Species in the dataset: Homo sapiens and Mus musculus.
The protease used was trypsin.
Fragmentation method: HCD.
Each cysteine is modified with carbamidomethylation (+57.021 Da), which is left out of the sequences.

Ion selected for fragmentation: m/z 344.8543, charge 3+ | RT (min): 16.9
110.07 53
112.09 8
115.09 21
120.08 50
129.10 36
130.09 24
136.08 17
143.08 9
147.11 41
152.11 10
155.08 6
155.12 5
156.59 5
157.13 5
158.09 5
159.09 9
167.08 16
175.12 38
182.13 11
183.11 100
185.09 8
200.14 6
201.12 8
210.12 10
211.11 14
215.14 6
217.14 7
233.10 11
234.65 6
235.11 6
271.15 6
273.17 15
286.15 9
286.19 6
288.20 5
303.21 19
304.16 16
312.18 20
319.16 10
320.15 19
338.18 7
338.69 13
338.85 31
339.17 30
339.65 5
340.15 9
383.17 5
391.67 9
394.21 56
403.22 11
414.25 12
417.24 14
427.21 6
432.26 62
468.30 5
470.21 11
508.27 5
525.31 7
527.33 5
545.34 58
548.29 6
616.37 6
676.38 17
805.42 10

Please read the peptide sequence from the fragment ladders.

Precursor record: m/z 344.8543 | charge 3+ | neutral mass 1031.541 Da.

y series from the C-terminal end, starting value H2O + H+ (19.018):
y1 147.11: +128.09 = K
y2 303.21: +156.10 = R
y3 432.26: +129.05 = E
y4 545.34: +113.08 = L/I
y5 676.38: +131.04 = M
y6 805.42: +129.04 = E
What is left from the last y ion to MH+: 227.13 = possibly A + R, or L/I + N, or Q + V (order not shown)

Putting the steps together: (227.13 Da)EMLERK. This is not a full sequence. Any L could be I.

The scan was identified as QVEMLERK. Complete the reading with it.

- QV: calculated 227.127, observed 227.13
The peptide's calculated mass is 1031.543 Da.

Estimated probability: 99%
Assigned peaks:
432.26 y_3
545.34 y_4
394.21 y_6-H2O^2
147.11 y_1
129.10 y_1-H2O
338.85 precursor-H2O^3
339.17 b_3-H2O
130.09 y_1-NH3
303.21 y_2
676.38 y_5
273.17 y_4^2
211.11 b_2-NH3
338.69 y_5^2
414.25 y_3-H2O
470.21 b_4-H2O
403.22 y_6^2
210.12 b_2-H2O
805.42 y_6
152.11 y_2^2
340.15 b_3-NH3
286.15 int ER
112.09 imm R-NH3
200.14 a_2
286.19 y_2-NH3
527.33 y_4-H2O